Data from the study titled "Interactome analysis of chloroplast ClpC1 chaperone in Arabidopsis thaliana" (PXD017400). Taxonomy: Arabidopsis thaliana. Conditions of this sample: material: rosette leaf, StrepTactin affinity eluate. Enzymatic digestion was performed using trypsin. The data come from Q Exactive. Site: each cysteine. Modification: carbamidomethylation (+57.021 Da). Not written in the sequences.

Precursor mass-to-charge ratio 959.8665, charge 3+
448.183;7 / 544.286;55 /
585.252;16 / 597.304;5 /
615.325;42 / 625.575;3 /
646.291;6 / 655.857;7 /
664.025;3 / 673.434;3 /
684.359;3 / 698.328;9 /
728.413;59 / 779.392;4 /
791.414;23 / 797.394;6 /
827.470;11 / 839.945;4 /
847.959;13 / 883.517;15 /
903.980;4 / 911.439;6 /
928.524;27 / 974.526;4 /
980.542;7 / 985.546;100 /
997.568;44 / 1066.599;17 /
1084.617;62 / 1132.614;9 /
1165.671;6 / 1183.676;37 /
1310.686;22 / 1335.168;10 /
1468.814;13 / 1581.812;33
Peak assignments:
544.29 → y5
615.33 → y6 +A
728.41 → y7 +L
827.47 → y8 +V
928.52 → y9 +T
985.55 → y10 +G
1084.62 → y11 +V
1183.68 → y12 +V
1468.81 → y15 +GDI
883.52 → b8
997.57 → b9 +N
1310.69 → b12 +PSE
655.86 → b12++
1581.81 → b15 +VGD
791.41 → b15++
847.96 → b16++ +I
597.30 → y6-H2O
1066.60 → y11-H2O
1165.67 → y12-H2O
839.95 → y17-H2O++
980.54 → b9-NH3
585.25 → internal PSEVGD
ID: ALIEKTNLNPSEVGDIVVGTVLAPGSQR
Conf.: fairly confident
Precursor mass error: +5.9 ppm
Explained intensity: 89%
Bond coverage: 13 of 27
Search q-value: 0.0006
From protein: 3-ketoacyl-CoA thiolase 2, peroxisomal (PED1, Q56WD9)
Protein positions: 85-112
Taxon: Arabidopsis thaliana
Stretches of unproven order: A1-L8, P10-E12, G14-D15, P24-R28